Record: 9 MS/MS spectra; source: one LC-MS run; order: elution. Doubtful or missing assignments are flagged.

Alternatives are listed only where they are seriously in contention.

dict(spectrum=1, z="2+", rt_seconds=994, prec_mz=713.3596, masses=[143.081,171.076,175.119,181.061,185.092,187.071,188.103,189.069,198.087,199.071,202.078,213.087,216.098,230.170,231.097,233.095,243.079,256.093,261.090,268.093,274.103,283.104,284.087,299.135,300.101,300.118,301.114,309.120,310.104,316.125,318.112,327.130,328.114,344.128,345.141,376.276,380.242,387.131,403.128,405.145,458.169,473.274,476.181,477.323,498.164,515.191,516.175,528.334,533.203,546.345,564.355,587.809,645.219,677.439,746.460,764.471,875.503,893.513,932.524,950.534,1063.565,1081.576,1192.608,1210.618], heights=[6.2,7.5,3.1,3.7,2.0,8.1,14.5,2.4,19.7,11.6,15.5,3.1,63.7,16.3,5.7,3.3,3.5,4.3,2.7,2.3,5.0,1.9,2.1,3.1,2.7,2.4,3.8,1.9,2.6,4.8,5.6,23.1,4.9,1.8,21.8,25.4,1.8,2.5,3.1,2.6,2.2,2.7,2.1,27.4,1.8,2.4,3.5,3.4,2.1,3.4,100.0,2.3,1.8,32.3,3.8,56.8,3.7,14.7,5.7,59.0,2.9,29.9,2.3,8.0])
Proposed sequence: NTEMGESISTK(tmt)
P(correct): 0.99
Monoisotopic mass: 1424.7020 Da; Precursor error: +1.9 ppm; Backbone bonds with an ion: 9 of 10; Residues the ladder does not order: N1-T2
Annotation:
376.276 y1
477.323 y2
564.355 y3
677.439 y4
764.471 y5
893.513 y6
950.534 y7
1081.576 y8
1210.618 y9
216.098 b2
345.141 b3
476.181 b4
533.203 b5
546.345 y3-H2O
746.460 y5-H2O
875.503 y6-H2O
932.524 y7-H2O
1063.565 y8-H2O
1192.608 y9-H2O
198.087 b2-H2O
199.071 b2-NH3
327.130 b3-H2O
328.114 b3-NH3
458.169 b4-H2O
515.191 b5-H2O
516.175 b5-NH3
645.219 b6-NH3
188.103 a2
187.071 int GE
189.069 int MG
213.087 int TE-H2O
231.097 int TE
233.095 int EM-CO
243.079 int EM-H2O
256.093 int GES-H2O
261.090 int EM
274.103 int GES
300.101 int EMG-H2O
318.112 int EMG
405.145 int MGES
230.170 cleaved tag

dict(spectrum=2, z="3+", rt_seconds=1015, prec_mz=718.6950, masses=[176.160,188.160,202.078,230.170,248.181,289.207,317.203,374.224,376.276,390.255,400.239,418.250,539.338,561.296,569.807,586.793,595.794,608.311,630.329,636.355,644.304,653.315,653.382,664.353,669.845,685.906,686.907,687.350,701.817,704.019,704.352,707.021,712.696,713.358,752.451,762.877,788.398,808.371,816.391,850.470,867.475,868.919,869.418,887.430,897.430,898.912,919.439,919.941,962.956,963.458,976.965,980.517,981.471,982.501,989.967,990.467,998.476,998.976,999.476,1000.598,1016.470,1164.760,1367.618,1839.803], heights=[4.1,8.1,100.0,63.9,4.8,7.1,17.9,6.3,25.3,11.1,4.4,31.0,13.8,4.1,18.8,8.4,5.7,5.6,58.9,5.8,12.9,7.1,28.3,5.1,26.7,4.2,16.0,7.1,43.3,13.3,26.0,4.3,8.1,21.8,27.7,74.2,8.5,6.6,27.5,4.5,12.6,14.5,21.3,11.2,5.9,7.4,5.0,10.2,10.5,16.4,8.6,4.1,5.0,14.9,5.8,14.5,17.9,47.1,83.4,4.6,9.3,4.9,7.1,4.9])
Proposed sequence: (tmt)-STPDGEAERDDVNYK(tmt)
P(correct): 0.99
Monoisotopic mass: 2153.0642 Da; Precursor error: -0.5 ppm; Backbone bonds with an ion: 13 of 14; Cleavage: one end was not made by the enzyme; Residues the ladder does not order: P3-D4
Annotation:
376.276 y1
539.338 y2
653.382 y3
752.451 y4
867.475 y5
982.501 y6
569.807 y7++
669.845 y9++
762.877 y11++
868.919 y13++
919.439 y14++
317.203 b1
418.250 b2
630.329 b4
687.350 b5
816.391 b6
887.430 b7
1016.470 b8
586.793 b9++
644.304 b10++
701.817 b11++
808.371 b13++
636.355 y3-NH3
561.296 y7-NH3++
400.239 b2-H2O
869.418 b7-H2O
289.207 a1
390.255 a2
788.398 a6
712.696 prec-H2O+++
230.170 cleaved tag
919.941 y14++ isotope

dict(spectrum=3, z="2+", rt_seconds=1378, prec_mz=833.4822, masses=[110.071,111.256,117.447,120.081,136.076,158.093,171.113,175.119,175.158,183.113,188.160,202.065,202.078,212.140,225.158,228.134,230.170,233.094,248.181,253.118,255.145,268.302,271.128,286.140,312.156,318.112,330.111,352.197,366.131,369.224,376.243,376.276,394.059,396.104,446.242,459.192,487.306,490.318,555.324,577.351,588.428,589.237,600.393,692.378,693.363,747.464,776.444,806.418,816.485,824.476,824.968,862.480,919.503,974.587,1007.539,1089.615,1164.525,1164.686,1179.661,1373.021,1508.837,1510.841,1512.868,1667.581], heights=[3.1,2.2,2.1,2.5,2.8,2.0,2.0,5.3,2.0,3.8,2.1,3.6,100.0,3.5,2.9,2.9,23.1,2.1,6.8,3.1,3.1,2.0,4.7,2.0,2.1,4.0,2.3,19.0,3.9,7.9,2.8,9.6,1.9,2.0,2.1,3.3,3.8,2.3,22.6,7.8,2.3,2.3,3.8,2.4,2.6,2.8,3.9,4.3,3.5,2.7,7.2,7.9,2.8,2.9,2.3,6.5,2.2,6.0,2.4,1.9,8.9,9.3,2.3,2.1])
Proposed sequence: K(tmt)EIFLNDSNK(tmt)
P(correct): 0.95
Monoisotopic mass: 1664.9503 Da; Precursor error: -0.3 ppm; Backbone bonds with an ion: 8 of 9; Residues the ladder does not order: K1-E2
Annotation:
376.276 y1
490.318 y2
577.351 y3
692.378 y4
806.418 y5
919.503 y6
1179.661 y8
487.306 b2
600.393 b3
747.464 b4
974.587 b6
1089.615 b7
824.476 prec-H2O++
824.968 prec-NH3++
120.081 F immonium
230.170 cleaved tag

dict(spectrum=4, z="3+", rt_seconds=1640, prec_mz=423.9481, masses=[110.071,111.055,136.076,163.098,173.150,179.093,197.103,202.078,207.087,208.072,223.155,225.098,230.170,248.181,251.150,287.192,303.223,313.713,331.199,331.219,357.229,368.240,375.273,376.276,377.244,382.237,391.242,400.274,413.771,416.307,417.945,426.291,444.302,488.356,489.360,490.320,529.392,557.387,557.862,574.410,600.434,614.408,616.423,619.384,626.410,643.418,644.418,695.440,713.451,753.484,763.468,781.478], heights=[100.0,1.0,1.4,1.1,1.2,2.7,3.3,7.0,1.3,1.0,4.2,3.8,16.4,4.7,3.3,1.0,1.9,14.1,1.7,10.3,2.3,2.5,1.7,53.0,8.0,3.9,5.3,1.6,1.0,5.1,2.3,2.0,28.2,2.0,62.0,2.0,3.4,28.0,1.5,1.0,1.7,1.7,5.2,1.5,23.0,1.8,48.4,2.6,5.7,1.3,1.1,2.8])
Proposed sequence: (tmt)-TILSHLK(tmt)
P(correct): 0.99
Monoisotopic mass: 1268.8222 Da; Precursor error: +0.2 ppm; Backbone bonds with an ion: 6 of 6; Cleavage: one end was not made by the enzyme; Residues the ladder does not order: none
Annotation:
376.276 y1
489.360 y2
313.713 y3++
713.451 y4
357.229 y4++
413.771 y5++
331.219 b1
444.302 b2
557.387 b3
644.418 b4
781.478 b5
391.242 b5++
695.440 y4-H2O
426.291 b2-H2O
763.468 b5-H2O
382.237 b5-H2O++
303.223 a1
416.307 a2
529.392 a3
616.423 a4
753.484 a5
417.945 prec-H2O+++
197.103 int SH-CO
207.087 int SH-H2O
223.155 int HL-CO
225.098 int SH
251.150 int HL
110.071 H immonium
230.170 cleaved tag

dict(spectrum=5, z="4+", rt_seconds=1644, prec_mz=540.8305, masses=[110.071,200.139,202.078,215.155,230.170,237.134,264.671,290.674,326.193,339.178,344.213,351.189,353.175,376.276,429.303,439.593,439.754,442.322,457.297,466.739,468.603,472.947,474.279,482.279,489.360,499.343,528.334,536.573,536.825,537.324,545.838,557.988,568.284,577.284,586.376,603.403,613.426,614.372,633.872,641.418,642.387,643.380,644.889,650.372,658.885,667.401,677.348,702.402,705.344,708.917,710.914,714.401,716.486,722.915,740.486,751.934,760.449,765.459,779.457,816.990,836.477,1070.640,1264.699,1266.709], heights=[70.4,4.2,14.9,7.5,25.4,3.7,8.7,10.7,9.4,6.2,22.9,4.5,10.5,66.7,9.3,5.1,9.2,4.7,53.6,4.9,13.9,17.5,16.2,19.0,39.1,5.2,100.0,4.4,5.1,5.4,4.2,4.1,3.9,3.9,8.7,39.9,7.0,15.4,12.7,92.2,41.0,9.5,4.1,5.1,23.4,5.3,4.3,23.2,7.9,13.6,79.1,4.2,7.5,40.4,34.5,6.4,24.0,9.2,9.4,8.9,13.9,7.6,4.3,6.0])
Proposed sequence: (tmt)-NIALVHGRPEQLNLK(tmt)
P(correct): 0.99
Monoisotopic mass: 2159.2945 Da; Precursor error: -0.7 ppm; Backbone bonds with an ion: 12 of 14; Cleavage: one end was not made by the enzyme; Residues the ladder does not order: G7-R8, P9-E10
Annotation:
376.276 y1
489.360 y2
603.403 y3
716.486 y4
1070.640 y7
642.387 y9++
710.914 y10++
474.279 y10+++
760.449 y11++
816.990 y12++
344.213 b1
457.297 b2
528.334 b3
641.418 b4
740.486 b5
545.838 b8++
658.885 b10++
439.593 b10+++
722.915 b11++
482.279 b11+++
779.457 b12++
836.477 b13++
557.988 b13+++
586.376 y3-NH3
633.872 y9-NH3++
702.402 y10-NH3++
751.934 y11-NH3++
537.324 b8-NH3++
650.372 b10-NH3++
714.401 b11-NH3++
429.303 a2
613.426 a4
536.573 prec-NH3++++
237.134 int VH
351.189 int HGR
110.071 H immonium
230.170 cleaved tag
536.825 prec-NH3++++ isotope

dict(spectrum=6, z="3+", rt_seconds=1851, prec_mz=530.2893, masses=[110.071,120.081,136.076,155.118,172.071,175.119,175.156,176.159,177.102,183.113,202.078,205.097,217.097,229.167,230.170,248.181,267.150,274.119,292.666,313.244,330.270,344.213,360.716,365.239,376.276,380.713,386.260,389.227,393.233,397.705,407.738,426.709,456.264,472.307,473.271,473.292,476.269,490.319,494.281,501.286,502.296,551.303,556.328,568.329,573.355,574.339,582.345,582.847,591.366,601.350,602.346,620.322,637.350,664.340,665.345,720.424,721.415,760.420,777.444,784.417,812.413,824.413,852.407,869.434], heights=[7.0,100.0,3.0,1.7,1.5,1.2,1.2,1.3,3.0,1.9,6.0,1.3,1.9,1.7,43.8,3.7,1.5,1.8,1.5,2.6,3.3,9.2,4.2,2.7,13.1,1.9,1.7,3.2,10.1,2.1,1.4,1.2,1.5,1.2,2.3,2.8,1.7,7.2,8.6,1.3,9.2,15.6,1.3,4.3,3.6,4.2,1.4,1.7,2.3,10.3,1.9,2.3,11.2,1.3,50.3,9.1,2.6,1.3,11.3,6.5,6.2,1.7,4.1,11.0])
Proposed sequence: (tmt)-YTGNFGFT(-h2o)NK(tmt)
P(correct): 0.75
Annotation:
376.276 y1
490.319 y2
573.355 y3
720.424 y4
360.716 y4++
777.444 y5
389.227 y5++
393.233 b1
494.281 b2
551.303 b3
665.345 b4
812.413 b5
869.434 b6
472.307 y2-H2O
473.292 y2-NH3
556.328 y3-NH3
760.420 y5-NH3
380.713 y5-NH3++
476.269 b2-H2O
852.407 b6-NH3
365.239 a1
637.350 a4
784.417 a5
172.071 int GN
177.102 int FG-CO
205.097 int FG
120.081 F immonium
136.076 Y immonium
230.170 cleaved tag

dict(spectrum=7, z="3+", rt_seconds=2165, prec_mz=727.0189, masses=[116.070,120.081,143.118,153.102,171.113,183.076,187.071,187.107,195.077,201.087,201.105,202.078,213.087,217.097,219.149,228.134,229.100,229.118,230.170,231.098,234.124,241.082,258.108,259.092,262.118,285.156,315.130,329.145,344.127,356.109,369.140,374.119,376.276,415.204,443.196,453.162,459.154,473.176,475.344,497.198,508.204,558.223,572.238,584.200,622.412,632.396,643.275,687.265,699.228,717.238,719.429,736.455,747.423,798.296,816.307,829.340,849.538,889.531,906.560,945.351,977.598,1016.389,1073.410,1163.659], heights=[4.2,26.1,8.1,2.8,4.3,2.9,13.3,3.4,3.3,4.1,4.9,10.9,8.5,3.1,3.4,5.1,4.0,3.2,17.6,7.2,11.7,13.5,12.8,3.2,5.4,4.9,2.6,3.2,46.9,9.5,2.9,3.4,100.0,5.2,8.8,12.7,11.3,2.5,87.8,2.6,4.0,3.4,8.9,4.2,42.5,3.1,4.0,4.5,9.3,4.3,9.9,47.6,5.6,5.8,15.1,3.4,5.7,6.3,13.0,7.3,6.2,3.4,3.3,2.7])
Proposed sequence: EEDPMDVEAGEAGLNFVK(tmt)
P(correct): 0.99
Monoisotopic mass: 2178.0354 Da; Precursor error: -0.2 ppm; Backbone bonds with an ion: 14 of 17; Residues the ladder does not order: P4-D6
Annotation:
376.276 y1
475.344 y2
622.412 y3
736.455 y4
849.538 y5
906.560 y6
977.598 y7
1163.659 y9
259.092 b2
374.119 b3
717.238 b6
816.307 b7
945.351 b8
1016.389 b9
1073.410 b10
719.429 y4-NH3
889.531 y6-NH3
241.082 b2-H2O
356.109 b3-H2O
453.162 b4-H2O
584.200 b5-H2O
699.228 b6-H2O
798.296 b7-H2O
231.098 a2
143.118 int GL-CO
171.113 int GL
183.076 int EA-H2O
187.071 int GE
201.087 int EA
201.105 int PM-CO
213.087 int DP
228.134 int LN
229.100 int PM
229.118 int VE
234.124 int NF-CO
258.108 int EAG
262.118 int NF
285.156 int GLN
315.130 int GEAG
329.145 int AGEA
344.127 int DPM
443.196 int PMDV
459.154 int DPMD
572.238 int PMDVE
643.275 int PMDVEA
120.081 F immonium
230.170 cleaved tag

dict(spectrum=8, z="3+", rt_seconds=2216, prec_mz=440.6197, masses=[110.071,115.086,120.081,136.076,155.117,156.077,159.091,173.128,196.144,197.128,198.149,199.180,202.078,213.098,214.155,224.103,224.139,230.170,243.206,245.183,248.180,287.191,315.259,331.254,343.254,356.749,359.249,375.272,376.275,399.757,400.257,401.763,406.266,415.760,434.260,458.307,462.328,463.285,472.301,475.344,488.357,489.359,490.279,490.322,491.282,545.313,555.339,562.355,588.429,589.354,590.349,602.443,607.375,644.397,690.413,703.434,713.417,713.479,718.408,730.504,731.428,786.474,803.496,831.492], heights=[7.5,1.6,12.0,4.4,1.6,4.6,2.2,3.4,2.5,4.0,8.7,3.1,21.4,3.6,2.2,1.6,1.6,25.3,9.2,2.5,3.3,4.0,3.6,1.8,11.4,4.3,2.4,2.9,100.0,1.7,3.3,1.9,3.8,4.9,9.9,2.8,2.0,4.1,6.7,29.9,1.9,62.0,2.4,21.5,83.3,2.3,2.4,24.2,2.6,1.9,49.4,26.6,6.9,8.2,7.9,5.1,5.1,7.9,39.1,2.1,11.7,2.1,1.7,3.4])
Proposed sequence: (tmt)-LFPGSIVK(tmt) isolated at M+1
P(correct): 0.90
Monoisotopic mass: 1317.8426 Da; Backbone bonds with an ion: 6 of 7; Residues the ladder does not order: P3-G4
Annotation:
376.275 y1
475.344 y2
588.429 y3
343.254 b1
490.322 b2
644.397 b4
731.428 b5
359.249 y1-NH3
406.266 y6-H2O++
713.417 b5-H2O
315.259 a1
462.328 a2
703.434 a5
120.081 F immonium
230.170 cleaved tag

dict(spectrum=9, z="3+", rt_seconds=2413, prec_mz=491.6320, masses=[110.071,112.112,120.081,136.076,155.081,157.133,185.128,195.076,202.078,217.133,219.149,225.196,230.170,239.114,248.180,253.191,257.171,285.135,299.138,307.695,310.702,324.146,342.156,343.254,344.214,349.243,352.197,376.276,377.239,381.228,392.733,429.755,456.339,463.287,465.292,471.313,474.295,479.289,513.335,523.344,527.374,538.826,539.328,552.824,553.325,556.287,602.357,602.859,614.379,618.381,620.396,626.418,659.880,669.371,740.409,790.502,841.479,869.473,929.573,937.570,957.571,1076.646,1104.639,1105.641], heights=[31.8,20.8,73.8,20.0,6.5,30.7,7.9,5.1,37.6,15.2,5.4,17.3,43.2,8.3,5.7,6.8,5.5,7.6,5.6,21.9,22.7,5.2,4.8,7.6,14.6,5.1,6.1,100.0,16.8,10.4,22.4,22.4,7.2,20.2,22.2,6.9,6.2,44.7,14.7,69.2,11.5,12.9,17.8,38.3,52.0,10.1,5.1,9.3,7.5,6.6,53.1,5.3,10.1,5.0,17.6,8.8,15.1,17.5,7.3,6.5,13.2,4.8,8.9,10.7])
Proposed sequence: ALLTHFGLPFK(tmt)
P(correct): 0.99
Monoisotopic mass: 1471.8754 Da; Precursor error: -0.8 ppm; Backbone bonds with an ion: 7 of 10; Residues the ladder does not order: A1-L2, L3-H5
Annotation:
376.276 y1
523.344 y2
620.396 y3
310.702 y3++
790.502 y5
937.570 y6
185.128 b2
740.409 b7
157.133 a2
342.156 int HFG
352.197 int LTH
110.071 H immonium
120.081 F immonium
230.170 cleaved tag

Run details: Biological source: Chryseobacterium sp. P567. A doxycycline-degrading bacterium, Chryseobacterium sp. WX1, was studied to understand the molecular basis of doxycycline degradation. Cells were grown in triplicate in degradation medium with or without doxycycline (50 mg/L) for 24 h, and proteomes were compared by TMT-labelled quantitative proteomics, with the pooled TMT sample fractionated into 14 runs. Sample details: strain: WX1; material: cells; time: 24 h; medium: doxycycline degradation medium. The proteins had been digested by trypsin. Data were collected with HCD fragmentation on Orbitrap Exploris 480.